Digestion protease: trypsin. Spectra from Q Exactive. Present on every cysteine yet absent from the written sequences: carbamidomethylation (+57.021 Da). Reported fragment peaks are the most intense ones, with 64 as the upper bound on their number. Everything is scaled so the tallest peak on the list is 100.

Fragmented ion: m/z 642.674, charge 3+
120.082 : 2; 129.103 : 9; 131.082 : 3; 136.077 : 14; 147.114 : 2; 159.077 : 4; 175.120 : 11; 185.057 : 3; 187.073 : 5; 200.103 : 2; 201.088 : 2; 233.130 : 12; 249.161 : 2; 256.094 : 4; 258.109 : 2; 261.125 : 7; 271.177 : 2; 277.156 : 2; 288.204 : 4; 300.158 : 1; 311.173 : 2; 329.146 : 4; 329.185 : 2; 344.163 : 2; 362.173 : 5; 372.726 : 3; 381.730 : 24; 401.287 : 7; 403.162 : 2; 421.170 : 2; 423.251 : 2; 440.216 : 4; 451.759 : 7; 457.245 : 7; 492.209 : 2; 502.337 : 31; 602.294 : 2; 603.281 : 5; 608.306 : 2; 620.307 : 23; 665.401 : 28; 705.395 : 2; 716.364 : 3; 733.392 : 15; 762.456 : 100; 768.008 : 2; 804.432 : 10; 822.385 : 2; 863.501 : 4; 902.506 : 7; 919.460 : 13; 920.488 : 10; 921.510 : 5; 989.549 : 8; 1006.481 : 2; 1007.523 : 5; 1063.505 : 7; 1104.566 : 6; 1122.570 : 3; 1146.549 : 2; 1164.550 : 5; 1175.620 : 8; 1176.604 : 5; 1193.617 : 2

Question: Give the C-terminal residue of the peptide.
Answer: Arginine, symbol R.

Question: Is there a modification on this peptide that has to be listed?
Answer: No, nothing to report.

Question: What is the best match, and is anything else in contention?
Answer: KAEQYLADSGTPYTIIR 0.99

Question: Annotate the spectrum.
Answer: 131.082 -> internal GT-CO | 136.077 -> imm Y | 159.077 -> internal GT | 175.120 -> y1 | 187.073 -> internal AD | 201.088 -> internal AE | 233.130 -> internal PY-CO | 249.161 -> internal YL-CO | 258.109 -> internal EQ | 261.125 -> internal PY | 271.177 -> y2-NH3 | 277.156 -> internal YL | 288.204 -> y2 | 300.158 -> internal LAD | 311.173 -> b3-H2O | 329.146 -> internal AEQ | 329.185 -> b3 | 344.163 -> internal TPY-H2O | 362.173 -> internal TPY | 372.726 -> y6-H2O²⁺ | 381.730 -> y6²⁺ | 401.287 -> y3 | 423.251 -> y7-H2O²⁺ | 440.216 -> b4-NH3 | 451.759 -> y8-H2O²⁺ | 457.245 -> b4 | 492.209 -> internal AEQY | 502.337 -> y4 | 602.294 -> b5-H2O | 603.281 -> b5-NH3 | 620.307 -> b5 | 665.401 -> y5 | 705.395 -> a6 | 716.364 -> b6-NH3 | 733.392 -> b6 | 762.456 -> y6 | 804.432 -> b7 | 863.501 -> y7 | 902.506 -> y8-H2O | 919.460 -> b8 | 989.549 -> y9-H2O | 1006.481 -> b9 | 1063.505 -> b10 | 1104.566 -> y10-H2O | 1122.570 -> y10 | 1146.549 -> b11-H2O | 1164.550 -> b11 | 1175.620 -> y11-H2O | 1176.604 -> y11-NH3 | 1193.617 -> y11